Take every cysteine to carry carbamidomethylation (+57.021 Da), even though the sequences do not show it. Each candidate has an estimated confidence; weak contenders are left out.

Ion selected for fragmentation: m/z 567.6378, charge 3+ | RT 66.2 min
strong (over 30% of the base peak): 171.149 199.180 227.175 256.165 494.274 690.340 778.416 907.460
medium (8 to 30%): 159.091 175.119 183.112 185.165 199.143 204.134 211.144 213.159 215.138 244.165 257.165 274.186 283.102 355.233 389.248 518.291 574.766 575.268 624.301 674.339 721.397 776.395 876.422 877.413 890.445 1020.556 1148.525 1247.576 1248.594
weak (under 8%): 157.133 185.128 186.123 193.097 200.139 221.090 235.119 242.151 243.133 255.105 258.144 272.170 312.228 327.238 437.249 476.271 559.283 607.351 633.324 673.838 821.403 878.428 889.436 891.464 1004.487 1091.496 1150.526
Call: NLVIIGSQWGDEGKGK
Probability: 0.99
Modified residues: none | Elemental formula: C75H121N21O24 | Intensity explained: 19% | Protein: Adenylosuccinate synthetase (purA, A0ABM8RHR3) | Location: 3-18
Matched peaks: 159.091 (W immonium); 186.123 (y2-H2O+); 200.139 (a2+); 204.134 (y2+); 389.248 (y4+); 518.291 (y5+); 574.766 (y11++); 575.268 (y11++ isotope); 633.324 (y6+); 690.340 (y7+); 876.422 (y8+); 1004.487 (y9+); 1091.496 (y10+); 1148.525 (y11+)

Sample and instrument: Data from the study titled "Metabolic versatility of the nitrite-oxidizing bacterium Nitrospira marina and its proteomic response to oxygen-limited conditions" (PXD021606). The material is from Nitrospira marina Nb-295. Conditions of this sample: strain: Nb-295; material: cells. Proteins were subjected to digestion with trypsin. Data were collected on Q Exactive.